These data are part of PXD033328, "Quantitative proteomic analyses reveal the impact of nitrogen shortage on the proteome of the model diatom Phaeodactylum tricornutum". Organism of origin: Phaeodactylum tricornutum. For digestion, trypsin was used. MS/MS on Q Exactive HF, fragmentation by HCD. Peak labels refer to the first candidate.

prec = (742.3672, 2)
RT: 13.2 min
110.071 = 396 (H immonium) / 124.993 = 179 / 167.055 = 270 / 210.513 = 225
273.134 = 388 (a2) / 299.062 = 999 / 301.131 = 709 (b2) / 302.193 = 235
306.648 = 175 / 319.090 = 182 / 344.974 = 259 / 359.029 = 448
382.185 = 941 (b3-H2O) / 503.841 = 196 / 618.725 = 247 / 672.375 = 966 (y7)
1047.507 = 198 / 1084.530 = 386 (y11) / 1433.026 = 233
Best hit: HYVPAEDPTGGGKR 60%
Observed mass: 1482.720 Da